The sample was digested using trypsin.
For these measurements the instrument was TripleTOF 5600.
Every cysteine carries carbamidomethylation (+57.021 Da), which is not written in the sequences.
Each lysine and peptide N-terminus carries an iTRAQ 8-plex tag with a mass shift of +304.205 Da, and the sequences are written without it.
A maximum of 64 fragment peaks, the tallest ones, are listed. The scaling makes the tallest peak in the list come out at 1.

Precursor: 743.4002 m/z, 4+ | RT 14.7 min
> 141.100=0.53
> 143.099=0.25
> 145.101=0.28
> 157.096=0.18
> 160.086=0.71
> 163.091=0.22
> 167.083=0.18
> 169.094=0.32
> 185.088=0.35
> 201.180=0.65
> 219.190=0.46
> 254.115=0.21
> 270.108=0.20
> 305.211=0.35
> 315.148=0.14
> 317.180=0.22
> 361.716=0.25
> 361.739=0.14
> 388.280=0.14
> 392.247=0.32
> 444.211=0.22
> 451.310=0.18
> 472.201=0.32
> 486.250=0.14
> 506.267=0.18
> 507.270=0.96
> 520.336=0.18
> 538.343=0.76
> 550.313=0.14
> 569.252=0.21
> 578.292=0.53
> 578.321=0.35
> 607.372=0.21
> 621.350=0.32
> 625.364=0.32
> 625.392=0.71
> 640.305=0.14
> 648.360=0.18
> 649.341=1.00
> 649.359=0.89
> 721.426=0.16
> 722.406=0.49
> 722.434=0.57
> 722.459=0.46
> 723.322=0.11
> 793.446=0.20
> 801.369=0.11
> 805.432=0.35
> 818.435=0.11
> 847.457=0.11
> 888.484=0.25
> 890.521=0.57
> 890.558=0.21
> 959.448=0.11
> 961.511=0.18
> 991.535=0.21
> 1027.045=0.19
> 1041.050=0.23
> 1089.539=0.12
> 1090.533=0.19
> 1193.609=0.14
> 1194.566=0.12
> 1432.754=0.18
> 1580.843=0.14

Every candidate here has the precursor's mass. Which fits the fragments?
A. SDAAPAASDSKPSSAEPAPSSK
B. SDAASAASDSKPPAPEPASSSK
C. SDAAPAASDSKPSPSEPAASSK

A
The matched b and y ions number 14 for A, 6 for B and 9 for C.

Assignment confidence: 0.99
Fragment matches:
451.310 y1+
538.343 y2+
625.392 y3+
722.434 y4+
361.716 y4++
890.521 y6+
392.247 b1+
507.270 b2+
649.341 b4+
888.484 b7+
1090.533 b9+
805.432 b11++
1041.050 b16++
1089.539 b17++
520.336 y2-H2O+
607.372 y3-H2O+
550.313 a3+
621.350 a4+
472.201 int. PSSAE
569.252 int. PSSAEP
305.211 cleaved tag